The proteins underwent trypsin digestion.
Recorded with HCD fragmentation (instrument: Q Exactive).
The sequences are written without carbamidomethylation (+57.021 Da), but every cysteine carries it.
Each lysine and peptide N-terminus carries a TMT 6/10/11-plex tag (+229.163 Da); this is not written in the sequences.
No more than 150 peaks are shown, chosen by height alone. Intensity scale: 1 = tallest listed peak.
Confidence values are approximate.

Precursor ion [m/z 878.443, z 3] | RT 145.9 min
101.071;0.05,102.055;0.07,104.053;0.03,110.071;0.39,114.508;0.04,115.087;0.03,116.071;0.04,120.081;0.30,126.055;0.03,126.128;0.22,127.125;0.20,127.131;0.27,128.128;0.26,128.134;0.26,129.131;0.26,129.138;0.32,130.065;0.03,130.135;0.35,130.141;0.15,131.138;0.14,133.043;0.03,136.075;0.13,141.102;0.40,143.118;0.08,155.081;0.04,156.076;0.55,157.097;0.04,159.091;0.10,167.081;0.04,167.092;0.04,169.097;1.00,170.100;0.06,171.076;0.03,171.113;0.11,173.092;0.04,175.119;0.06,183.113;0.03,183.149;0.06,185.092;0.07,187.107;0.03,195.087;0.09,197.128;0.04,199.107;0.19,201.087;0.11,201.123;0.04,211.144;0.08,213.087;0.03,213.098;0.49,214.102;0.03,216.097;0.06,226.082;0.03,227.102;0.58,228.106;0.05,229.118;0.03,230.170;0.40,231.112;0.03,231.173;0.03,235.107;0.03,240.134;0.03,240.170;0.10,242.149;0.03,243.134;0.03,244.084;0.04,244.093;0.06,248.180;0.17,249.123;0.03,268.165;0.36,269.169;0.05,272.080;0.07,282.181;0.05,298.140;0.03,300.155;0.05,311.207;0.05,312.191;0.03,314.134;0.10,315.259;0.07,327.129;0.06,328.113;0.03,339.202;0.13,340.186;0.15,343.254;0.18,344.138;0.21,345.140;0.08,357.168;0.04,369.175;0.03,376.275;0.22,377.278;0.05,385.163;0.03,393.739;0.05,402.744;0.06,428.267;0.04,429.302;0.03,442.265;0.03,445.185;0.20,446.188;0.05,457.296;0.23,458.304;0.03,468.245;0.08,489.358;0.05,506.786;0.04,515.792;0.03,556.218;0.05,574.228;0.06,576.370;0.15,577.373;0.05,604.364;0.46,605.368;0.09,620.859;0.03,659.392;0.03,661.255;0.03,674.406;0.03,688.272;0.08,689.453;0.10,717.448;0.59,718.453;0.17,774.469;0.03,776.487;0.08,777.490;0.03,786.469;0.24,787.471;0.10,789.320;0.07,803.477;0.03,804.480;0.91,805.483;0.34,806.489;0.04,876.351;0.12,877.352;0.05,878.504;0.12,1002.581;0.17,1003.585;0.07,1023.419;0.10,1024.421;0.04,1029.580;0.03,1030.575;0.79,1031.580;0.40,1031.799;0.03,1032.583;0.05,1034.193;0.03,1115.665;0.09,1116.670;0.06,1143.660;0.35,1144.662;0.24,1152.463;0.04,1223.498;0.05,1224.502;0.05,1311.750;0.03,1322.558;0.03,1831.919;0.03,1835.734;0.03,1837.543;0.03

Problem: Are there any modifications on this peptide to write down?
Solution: No.

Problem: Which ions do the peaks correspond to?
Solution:
imm E 102.055
imm M 104.053
imm H 110.071
imm F 120.081
tag reporter 126.128
tag reporter 127.125
tag reporter 127.131
tag reporter 128.128
tag reporter 128.134
tag reporter 129.131
tag reporter 129.138
tag reporter 130.135
tag reporter 130.141
tag reporter 131.138
int PA-CO 141.102
int AV-CO 143.118
y1 156.076
int SP-CO 157.097
int SP-H2O 167.081
int PA 169.097
int PA iso1 170.100
int AV 171.113
int AE-CO 173.092
int LS-H2O 183.113
int LP-CO 183.149
int SP 185.092
y2-H2O 195.087
int PE-CO 199.107
int AE 201.087
int LS 201.123
int LP 211.144
y2 213.098
y2 iso1 214.102
int TN 216.097
int NE-H2O 226.082
int PE 227.102
int PE iso1 228.106
tag ion 230.170
tag ion iso1 231.173
int FS 235.107
int AVA 242.149
int EL 243.134
int NE 244.093
int PAV 268.165
int PAV iso1 269.169
int LPA 282.181
int VAE 300.155
int SPE 314.134
a1 315.259
int TNE-H2O 327.129
int PAVA 339.202
int PEL 340.186
b1 343.254
y3 344.138
int TNE 345.140
a2 429.302
y4 445.185
int TNET 446.188
b2 457.296
b2 iso1 458.304
int PAVAE 468.245
y5-H2O 556.218
y5 574.228
a3 576.370
a3 iso1 577.373
b3 604.364
b3 iso1 605.368
y6 688.272
a4 689.453
b4 717.448
b4 iso1 718.453
a5 776.487
a5 iso1 777.490
b5-H2O 786.469
b5-H2O iso1 787.471
y7 789.320
b5 804.480
b5 iso1 805.483
b5 iso2 806.489
y8 876.351
y8 iso1 877.352
a7 1002.581
a7 iso1 1003.585
y9 1023.419
y9 iso1 1024.421
b7 1030.575
b7 iso1 1031.580
b7 iso2 1032.583
a8 1115.665
a8 iso1 1116.670
b8 1143.660
b8 iso1 1144.662
y10 1152.463
y11 1223.498
y11 iso1 1224.502
b10 1311.750
y12 1322.558

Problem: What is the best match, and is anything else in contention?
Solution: LNFLSPELPAVAEFSTNETMGH
Chance of being right: 99%
Alternatives: none in contention

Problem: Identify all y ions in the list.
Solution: y1, y2, y3, y4, y5, y6, y7, y8, y9, y10, y11 and y12.

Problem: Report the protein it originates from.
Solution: Trifunctional enzyme subunit beta, mitochondrial (Hadhb, Q99JY0), residues 205 to 226.

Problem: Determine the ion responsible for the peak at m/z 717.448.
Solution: The peak at m/z 717.448 is the ion b4, which here means the first 4 residues (LNFL), charge 1+.

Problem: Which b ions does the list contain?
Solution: b1, b2, b3, b4, b5, b7, b8 and b10.